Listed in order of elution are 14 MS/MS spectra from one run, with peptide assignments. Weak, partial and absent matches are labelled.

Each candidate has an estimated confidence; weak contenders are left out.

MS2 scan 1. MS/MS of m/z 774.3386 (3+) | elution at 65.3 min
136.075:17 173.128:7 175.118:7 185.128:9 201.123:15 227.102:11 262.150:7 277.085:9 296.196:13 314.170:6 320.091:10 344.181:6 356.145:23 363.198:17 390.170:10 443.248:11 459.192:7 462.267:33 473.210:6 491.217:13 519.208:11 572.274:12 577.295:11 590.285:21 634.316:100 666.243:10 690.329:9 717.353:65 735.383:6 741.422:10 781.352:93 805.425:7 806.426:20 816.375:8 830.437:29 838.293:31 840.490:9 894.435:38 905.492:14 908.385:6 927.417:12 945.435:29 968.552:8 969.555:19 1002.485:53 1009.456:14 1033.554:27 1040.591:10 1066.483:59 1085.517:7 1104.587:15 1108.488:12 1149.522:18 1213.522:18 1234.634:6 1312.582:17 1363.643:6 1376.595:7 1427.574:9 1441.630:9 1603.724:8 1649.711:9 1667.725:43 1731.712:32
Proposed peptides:
1. VTIEMPEEYM[Dioxidation]GDIM[Oxidation]GDVTSR - 0.75
2. VTIEM[Oxidation]PEEYMGDIM[Dioxidation]GDVTSR - 0.15
Localization is not certain.
Peak identities (best match):
  136.075 immonium Y
  173.128 a2
  175.118 y1
  201.123 b2
  262.150 y2
  296.196 b3-H2O
  320.091 int(M[Oxidation]GD)
  344.181 int(TIE)
  356.145 int(PEE)
  363.198 y3
  443.248 b4
  462.267 y4
  519.208 int(PEEY)
  577.295 y5
  634.316 y6
  717.353 y7-CH4SO
  781.352 y7
  830.437 y8-CH4SO
  894.435 y8
  1002.485 y10-CH4SO
  1009.456 y9
  1066.483 y10
  1427.574 b12

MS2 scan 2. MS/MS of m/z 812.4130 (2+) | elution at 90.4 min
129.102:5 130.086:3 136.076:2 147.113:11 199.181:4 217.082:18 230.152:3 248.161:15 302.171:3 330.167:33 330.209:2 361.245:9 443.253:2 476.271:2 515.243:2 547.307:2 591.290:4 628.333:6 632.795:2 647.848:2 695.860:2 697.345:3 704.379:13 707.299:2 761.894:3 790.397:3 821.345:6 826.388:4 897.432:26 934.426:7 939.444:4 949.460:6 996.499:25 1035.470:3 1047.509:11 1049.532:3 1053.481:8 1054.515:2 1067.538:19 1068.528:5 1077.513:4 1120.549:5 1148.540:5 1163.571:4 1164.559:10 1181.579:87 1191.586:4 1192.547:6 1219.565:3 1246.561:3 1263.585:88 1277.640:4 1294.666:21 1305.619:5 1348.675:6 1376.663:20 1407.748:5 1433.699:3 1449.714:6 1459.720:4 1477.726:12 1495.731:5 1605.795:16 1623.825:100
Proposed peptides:
1. TDLINAVAEQADLTK + a sodium ion in place of a proton (+21.982 Da) (site open) - 0.90
Peak identities:
  129.102 y1-H2O
  130.086 y1-NH3
  147.113 y1
  217.082 b2
  230.152 y2-H2O
  248.161 y2
  302.171 a3
  330.167 b3
  361.245 y3
  443.253 b4
  476.271 y4
  547.307 y5
  591.290 y11 2+
  628.333 b6
  695.860 y13-NH3 2+
  704.379 y13 2+
  761.894 y14 2+
  826.388 y7
  897.432 y8
  949.460 b9
  996.499 y9
  1049.532 y10-H2O
  1067.538 y10
  1077.513 b10
  1163.571 y11-H2O
  1164.559 y11-NH3
  1181.579 y11
  1246.561 b12-NH3
  1263.585 b12
  1277.640 y12-NH3
  1294.666 y12
  1348.675 a13
  1376.663 b13
  1407.748 y13
  1449.714 a14
  1459.720 b14-H2O
  1477.726 b14
  1623.825 parent

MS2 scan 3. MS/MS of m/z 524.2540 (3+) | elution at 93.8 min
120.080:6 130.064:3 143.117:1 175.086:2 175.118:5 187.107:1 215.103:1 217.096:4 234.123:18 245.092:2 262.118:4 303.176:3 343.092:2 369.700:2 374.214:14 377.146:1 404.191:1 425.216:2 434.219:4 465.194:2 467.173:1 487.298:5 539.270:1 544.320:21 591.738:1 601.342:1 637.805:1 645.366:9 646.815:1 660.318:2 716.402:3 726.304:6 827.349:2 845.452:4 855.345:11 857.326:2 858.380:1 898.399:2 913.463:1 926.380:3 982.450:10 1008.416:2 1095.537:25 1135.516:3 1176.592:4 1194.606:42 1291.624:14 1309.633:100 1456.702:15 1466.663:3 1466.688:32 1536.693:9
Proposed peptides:
1. NFDVLDEATGLAQR with a sodium ion in place of a proton (+21.982 Da); the site is not settled - 0.90
Peak identities:
  120.080 immonium F
  175.118 y1
  187.107 int(DV-CO)
  215.103 int(DV)
  234.123 a2
  245.092 b2-NH3
  262.118 b2
  303.176 y2
  374.214 y3
  377.146 b3
  465.194 int(DVLD[Cation:Na])
  487.298 y4
  539.270 y10-H2O 2+
  544.320 y5
  645.366 y6
  716.402 y7
  726.304 b6
  827.349 a7
  845.452 y8
  855.345 b7
  926.380 b8
  982.450 y9
  1095.537 y10
  1176.592 y11-H2O
  1194.606 y11
  1291.624 y12-H2O
  1309.633 y12
  1456.702 y13

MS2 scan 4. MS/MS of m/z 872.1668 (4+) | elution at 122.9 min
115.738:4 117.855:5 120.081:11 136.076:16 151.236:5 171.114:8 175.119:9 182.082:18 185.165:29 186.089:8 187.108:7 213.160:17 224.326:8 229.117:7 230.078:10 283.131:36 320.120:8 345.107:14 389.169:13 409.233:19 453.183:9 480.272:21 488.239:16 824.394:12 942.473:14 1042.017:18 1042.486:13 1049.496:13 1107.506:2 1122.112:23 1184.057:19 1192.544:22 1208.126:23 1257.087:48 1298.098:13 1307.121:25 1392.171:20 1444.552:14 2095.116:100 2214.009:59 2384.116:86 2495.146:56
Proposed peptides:
1. VLNDDFGLVEGLMTTIH[Carbamidomethyl]AYTGDQNTQDAPHR - 0.30
2. VLNDDFGLVEGLMTTIHAYTGD[Carbamidomethyl]QNTQDAPHR - 0.05
Localization is not certain.
Peak identities (best match):
  120.081 immonium F
  136.076 immonium Y
  171.114 int(GL)
  175.119 y1
  185.165 a2
  213.160 b2
  229.117 int(VE)
  230.078 int(ND)
  345.107 int(NDD)
  409.233 y3
  480.272 y4
  824.394 y7
  1049.496 y9-NH3
  1107.506 y19 2+
  1184.057 y21-NH3 2+
  1192.544 y21 2+
  1257.087 y22 2+
  1298.098 y23-NH3 2+
  2214.009 y19
  2384.116 y21
  2495.146 y22-H2O

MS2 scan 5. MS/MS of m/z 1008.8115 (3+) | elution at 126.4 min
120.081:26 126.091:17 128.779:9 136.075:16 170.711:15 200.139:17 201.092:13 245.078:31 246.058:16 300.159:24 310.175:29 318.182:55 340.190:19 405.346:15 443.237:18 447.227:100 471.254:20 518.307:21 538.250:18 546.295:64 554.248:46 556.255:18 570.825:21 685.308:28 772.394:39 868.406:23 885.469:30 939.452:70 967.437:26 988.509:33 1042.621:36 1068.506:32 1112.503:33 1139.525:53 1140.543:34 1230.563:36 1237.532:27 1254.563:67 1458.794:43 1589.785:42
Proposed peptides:
1. FK[Acetyl]EVPELTDEIANELDAEANTVDEYK - 0.30
2. [Acetyl]-FKEVPELTDEIANELDAEANTVDEYK - 0.10
Localization is not certain.
Peak identities (best match):
  120.081 immonium F
  126.091 immonium K(ac)-NH3
  136.075 immonium Y
  245.078 int(DE)
  300.159 int(K[Acetyl]E)
  310.175 y2
  318.182 b2
  340.190 int(PEL)
  443.237 b7 2+
  447.227 b3
  546.295 b4
  554.248 y4
  685.308 int(PELTDE)
  772.394 b6
  868.406 y7
  885.469 b7
  939.452 y8
  1139.525 y10
  1237.532 y11-NH3
  1254.563 y11

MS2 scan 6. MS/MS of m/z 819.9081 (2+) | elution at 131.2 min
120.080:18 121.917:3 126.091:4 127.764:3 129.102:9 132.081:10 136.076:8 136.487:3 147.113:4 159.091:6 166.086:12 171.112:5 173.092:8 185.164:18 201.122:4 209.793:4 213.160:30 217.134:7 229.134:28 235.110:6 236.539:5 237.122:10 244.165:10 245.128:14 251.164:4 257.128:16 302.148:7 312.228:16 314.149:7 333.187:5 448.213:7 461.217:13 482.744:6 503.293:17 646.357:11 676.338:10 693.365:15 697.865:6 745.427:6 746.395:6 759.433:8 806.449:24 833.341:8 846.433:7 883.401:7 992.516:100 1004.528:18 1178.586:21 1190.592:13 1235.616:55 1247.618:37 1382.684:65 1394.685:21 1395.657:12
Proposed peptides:
1. FPFGWGELW[Oxidation]GIASR - 0.35
Peak identities:
  120.080 immonium F
  159.091 immonium W
  217.134 a2
  245.128 b2
  302.148 int(PFG)
  333.187 y3
  503.293 y5
  1190.592 y10
  1247.618 y11
  1394.685 y12

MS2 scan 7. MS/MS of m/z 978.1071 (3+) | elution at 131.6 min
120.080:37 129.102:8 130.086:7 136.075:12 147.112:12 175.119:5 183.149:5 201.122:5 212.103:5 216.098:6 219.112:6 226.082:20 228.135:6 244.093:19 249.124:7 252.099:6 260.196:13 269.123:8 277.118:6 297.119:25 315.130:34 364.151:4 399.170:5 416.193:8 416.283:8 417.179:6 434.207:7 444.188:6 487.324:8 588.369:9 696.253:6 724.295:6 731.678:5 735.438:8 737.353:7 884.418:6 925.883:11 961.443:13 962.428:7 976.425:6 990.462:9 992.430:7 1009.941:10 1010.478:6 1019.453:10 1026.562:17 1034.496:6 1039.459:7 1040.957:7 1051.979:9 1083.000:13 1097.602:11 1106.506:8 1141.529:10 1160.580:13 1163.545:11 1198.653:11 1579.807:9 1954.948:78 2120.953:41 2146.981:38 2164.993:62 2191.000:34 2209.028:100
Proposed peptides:
1. ENAFFDPNTEMGLTETAYQFTAGVLK plus a potassium ion in place of a proton (+37.956 Da), site not determined - 0.90
Peak identities:
  120.080 immonium F
  129.102 y1-H2O
  130.086 y1-NH3
  136.075 immonium Y
  147.112 y1
  212.103 int(PN)
  216.098 a2
  219.112 int(AF)
  226.082 b2-H2O
  228.135 int(AGV)
  244.093 b2
  249.124 int(FT)
  260.196 y2
  297.119 b3-H2O
  315.130 b3
  416.283 y4
  444.188 b4-H2O
  487.324 y5
  588.369 y6
  724.295 b6
  735.438 y7
  884.418 y16 2+
  990.462 y18-H2O 2+
  1026.562 y9
  1097.602 y10
  1198.653 y11
  2191.000 y20-H2O
  2209.028 y20

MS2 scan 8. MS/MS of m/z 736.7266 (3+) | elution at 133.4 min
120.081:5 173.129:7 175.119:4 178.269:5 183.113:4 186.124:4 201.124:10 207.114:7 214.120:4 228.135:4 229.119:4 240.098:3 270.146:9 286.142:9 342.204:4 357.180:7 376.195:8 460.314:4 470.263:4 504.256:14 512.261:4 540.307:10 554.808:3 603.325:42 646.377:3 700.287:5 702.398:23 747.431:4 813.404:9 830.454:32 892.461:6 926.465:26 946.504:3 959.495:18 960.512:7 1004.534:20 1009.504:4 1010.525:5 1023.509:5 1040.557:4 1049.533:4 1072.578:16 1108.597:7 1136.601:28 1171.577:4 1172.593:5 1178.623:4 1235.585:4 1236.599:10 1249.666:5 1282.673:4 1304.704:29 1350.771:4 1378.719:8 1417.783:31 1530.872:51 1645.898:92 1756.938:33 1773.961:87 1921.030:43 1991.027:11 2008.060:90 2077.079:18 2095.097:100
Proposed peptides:
1. ISSFQDILPLLEQVVQSNR with a sodium ion in place of a proton (+21.982 Da) (unlocalised) - 0.90
Peak identities:
  120.081 immonium F
  173.129 a2
  175.119 y1
  183.113 b2-H2O
  201.124 b2
  228.135 int(QV)
  270.146 b3-H2O
  357.180 int(EQV)
  376.195 y3
  470.263 int(LEQV)
  504.256 y4
  603.325 y5
  700.287 b6
  702.398 y6
  830.454 y7
  926.465 b8
  959.495 y8
  1004.534 y17 2+
  1023.509 b9
  1072.578 y9
  1136.601 b10
  1378.719 b12
  1645.898 y14
  1756.938 y15-NH3
  1773.961 y15
  1921.030 y16
  1991.027 y17-NH3
  2008.060 y17
  2077.079 y18-H2O
  2095.097 y18

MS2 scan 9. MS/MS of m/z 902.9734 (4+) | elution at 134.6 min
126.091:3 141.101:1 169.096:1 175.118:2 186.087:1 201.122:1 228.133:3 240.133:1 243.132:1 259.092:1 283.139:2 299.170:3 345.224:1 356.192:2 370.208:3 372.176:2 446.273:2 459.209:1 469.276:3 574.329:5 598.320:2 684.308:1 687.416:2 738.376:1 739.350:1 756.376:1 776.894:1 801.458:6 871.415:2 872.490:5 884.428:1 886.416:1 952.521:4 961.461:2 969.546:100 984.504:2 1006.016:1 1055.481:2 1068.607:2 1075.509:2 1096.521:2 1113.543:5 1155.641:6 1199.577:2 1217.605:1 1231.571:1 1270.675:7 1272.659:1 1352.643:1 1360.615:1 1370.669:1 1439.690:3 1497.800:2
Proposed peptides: no confident match

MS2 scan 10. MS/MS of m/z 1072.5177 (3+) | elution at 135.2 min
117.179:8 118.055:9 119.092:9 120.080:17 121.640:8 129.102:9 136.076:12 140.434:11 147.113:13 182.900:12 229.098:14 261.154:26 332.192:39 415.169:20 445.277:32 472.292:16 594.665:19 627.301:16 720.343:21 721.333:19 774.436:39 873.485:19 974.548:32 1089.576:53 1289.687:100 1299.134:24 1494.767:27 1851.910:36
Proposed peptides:
1. MMTTAALLGIDSC[Carbamidomethyl]PMEGFSLDTVTDILANK - 0.90
Peak identities:
  120.080 immonium F
  129.102 y1-H2O
  147.113 y1
  229.098 int(PM)
  261.154 y2
  332.192 y3
  445.277 y4
  720.343 b7
  774.436 y7
  974.548 y9
  1089.576 y10
  1289.687 y12

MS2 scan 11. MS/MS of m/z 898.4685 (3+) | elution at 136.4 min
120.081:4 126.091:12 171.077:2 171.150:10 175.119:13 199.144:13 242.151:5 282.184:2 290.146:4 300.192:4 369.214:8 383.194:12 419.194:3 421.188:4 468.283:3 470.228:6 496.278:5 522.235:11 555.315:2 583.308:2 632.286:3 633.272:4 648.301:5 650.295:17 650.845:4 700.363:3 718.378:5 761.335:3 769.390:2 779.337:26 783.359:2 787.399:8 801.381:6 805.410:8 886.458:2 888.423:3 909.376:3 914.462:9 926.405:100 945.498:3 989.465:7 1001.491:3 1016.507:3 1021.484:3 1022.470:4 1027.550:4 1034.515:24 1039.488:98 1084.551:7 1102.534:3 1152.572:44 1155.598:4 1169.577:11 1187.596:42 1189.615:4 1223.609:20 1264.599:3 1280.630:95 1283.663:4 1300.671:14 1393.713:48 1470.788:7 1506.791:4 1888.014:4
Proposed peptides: no reliable match

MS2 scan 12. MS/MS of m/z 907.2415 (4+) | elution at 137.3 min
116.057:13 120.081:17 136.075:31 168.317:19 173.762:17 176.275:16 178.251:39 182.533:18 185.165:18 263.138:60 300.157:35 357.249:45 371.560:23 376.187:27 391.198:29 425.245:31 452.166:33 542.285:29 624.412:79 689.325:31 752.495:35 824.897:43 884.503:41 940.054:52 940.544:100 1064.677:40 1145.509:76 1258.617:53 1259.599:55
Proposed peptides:
1. FGEPSK[Acetyl]EAQEIYNIVLEAETSAIQAIKPGIPLK - 0.25
Peak identities:
  120.081 immonium F
  136.075 immonium Y
  300.157 int(K[Acetyl]E)
  357.249 y3
  391.198 int(IYN)
  624.412 y6
  752.495 y7
  824.897 b14 2+
  940.054 y18 2+
  1064.677 y10
  1145.509 b10
  1258.617 b11

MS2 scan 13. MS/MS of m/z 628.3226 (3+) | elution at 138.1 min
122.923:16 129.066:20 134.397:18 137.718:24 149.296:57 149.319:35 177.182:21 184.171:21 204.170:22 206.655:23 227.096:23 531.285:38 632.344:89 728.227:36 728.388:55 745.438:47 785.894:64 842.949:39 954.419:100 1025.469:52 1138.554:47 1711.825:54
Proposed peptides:
1. GAALDELFDAILTLENR + a sodium ion in place of a proton (+21.982 Da) (site open) - 0.90
Peak identities:
  129.066 b2
  531.285 y4
  632.344 y5
  728.388 y12 2+
  745.438 y6
  785.894 y13 2+
  954.419 b9
  1025.469 b10
  1138.554 b11

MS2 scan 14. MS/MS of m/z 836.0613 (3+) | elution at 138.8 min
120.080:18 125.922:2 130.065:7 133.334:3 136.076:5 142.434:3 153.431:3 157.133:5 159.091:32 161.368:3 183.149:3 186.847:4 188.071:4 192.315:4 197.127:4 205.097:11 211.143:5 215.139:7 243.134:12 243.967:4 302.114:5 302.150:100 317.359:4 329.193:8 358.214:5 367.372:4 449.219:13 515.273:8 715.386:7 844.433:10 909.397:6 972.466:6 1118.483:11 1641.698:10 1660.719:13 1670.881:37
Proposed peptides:
1. IEESDMYLHPDLDTWVIFPW - 0.90
Peak identities:
  120.080 immonium F
  136.076 immonium Y
  159.091 immonium W
  205.097 y1
  215.139 a2
  243.134 b2
  302.150 y2
  358.214 int(IFP)
  449.219 y3
  1118.483 b9
  1641.698 b14-H2O

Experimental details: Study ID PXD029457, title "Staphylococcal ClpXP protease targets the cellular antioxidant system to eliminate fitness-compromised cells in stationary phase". Sample species: Staphylococcus aureus. Cleavage enzyme: trypsin. Spectra were acquired on Orbitrap Fusion Lumos.